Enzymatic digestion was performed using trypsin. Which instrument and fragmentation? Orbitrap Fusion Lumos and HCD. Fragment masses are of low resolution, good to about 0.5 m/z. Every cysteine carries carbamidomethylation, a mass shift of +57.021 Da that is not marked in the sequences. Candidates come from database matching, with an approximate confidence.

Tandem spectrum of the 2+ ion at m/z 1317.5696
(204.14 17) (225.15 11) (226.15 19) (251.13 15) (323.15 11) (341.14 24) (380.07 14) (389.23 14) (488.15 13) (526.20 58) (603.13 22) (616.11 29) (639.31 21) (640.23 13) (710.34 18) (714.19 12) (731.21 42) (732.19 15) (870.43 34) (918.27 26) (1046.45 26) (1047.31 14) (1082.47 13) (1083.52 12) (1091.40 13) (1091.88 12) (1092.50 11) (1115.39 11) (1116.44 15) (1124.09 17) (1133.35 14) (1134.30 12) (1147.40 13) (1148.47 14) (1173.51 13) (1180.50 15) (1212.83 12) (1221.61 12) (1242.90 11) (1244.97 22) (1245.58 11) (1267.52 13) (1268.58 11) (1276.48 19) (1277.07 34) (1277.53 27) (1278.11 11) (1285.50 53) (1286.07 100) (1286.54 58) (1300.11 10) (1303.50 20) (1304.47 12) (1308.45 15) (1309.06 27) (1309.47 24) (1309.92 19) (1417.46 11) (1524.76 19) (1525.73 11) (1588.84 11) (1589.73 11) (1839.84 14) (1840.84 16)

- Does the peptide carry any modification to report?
  Yes. Modification list: oxidation on M14.

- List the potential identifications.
  KPDCDDWESGLNAM[+15.9949]ECALHLEK
Probability: 0.99

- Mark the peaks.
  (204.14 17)[n/a] (225.15 11)[n/a] (226.15 19)[b(2)] (251.13 15)[n/a] (323.15 11)[b(3)-H2O] (341.14 24)[b(3)] (380.07 14)[n/a] (389.23 14)[y(3)] (488.15 13)[n/a] (526.20 58)[y(4)] (603.13 22)[n/a] (616.11 29)[b(5)] (639.31 21)[y(5)] (640.23 13)[n/a] (710.34 18)[y(6)] (714.19 12)[b(6)-NH3] (731.21 42)[b(6)] (732.19 15)[b(6) isotope] (870.43 34)[y(7)] (918.27 26)[n/a] (1046.45 26)[b(8)] (1047.31 14)[b(8) isotope] (1082.47 13)[n/a] (1083.52 12)[n/a] (1091.40 13)[n/a] (1091.88 12)[n/a] (1092.50 11)[n/a] (1115.39 11)[b(9)-H2O] (1116.44 15)[b(9)-NH3] (1124.09 17)[n/a] (1133.35 14)[b(9)] (1134.30 12)[b(9) isotope] (1147.40 13)[y(19)++] (1148.47 14)[n/a] (1173.51 13)[b(10)-NH3] (1180.50 15)[n/a] (1212.83 12)[n/a] (1221.61 12)[n/a] (1242.90 11)[n/a] (1244.97 22)[n/a] (1245.58 11)[n/a] (1267.52 13)[n/a] (1268.58 11)[n/a] (1276.48 19)[n/a] (1277.07 34)[n/a] (1277.53 27)[n/a] (1278.11 11)[n/a] (1285.50 53)[b(11)-H2O] (1286.07 100)[n/a] (1286.54 58)[b(11)-NH3] (1300.11 10)[n/a] (1303.50 20)[b(11)] (1304.47 12)[b(11) isotope] (1308.45 15)[precursor-H2O++] (1309.06 27)[n/a] (1309.47 24)[n/a] (1309.92 19)[n/a] (1417.46 11)[b(12)] (1524.76 19)[n/a] (1525.73 11)[n/a] (1588.84 11)[y(14)] (1589.73 11)[y(14) isotope] (1839.84 14)[n/a] (1840.84 16)[n/a]

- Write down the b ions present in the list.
  b2, b3, b5, b6, b8, b9, b11 and b12.

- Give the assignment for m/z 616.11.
  m/z 616.11 = b(5); the first 5 residues (KPDCD), charge 1+.